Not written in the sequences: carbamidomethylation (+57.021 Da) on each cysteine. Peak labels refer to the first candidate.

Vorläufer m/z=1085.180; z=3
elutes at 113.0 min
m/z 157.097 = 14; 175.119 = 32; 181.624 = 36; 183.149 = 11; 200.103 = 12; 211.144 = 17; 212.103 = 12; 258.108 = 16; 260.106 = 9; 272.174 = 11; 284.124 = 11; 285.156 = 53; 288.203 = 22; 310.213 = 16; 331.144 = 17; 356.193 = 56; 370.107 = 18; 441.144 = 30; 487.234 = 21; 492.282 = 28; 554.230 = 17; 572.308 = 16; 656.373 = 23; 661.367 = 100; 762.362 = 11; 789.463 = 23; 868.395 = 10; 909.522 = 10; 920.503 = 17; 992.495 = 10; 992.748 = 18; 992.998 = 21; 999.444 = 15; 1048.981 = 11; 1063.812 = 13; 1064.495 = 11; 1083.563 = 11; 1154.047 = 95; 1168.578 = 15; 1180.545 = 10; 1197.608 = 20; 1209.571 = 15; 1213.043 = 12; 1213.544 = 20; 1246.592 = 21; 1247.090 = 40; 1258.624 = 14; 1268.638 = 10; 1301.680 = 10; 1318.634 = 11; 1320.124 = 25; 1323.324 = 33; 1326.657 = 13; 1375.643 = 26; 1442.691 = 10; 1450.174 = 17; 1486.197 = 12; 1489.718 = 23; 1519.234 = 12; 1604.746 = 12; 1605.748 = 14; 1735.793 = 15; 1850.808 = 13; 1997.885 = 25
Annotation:
y5	661.37
y18^2	1154.05
b4	356.19
b3	285.16
y20^2 iso1	1247.09
y1	175.12
y22-NH3^2	1375.64
y15	1997.89
y21^2	1320.12
y6	789.46
y11	1489.72
y2	288.20
b5	487.23
y20^2	1246.59
y9	1197.61
y7	920.50
internal PL	211.14
internal QAM	331.14
internal PLVFD	572.31
internal PLV	310.21
y19-NH3^2	1209.57
y13	1735.79
y15^2	999.44
b2	157.10
y12 iso1	1605.75
y14	1850.81
y10	1326.66
y12	1604.75
internal QA	200.10
y8	1083.56
b7	762.36
internal PL-CO	183.15
y16^2	1048.98
y13^2	868.40
internal MQ	260.11
Proposed peptides:
* GVQAMQFGQPLVFDMDYENYMKPFEIR, 99%
Mods: none; Molecular formula: C148H217N35O42S3; Calculated mass: 3252.5082 Da; Matched intensity: 64%; Bond coverage: 21 of 26

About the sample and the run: The sample originates from Cricetulus griseus. Experimental condition: strain: CHO-K1GS (non-antibody producing); material: cell pellet; medium: CD FortiCHO with 4 mM L-glutamine; treatment: cycloheximide before harvest; dose: 100 µg/ml for 5 min; time: 96 h (exponential phase). Proteolysis was carried out with trypsin. Instrument and fragmentation method: Orbitrap Eclipse, HCD.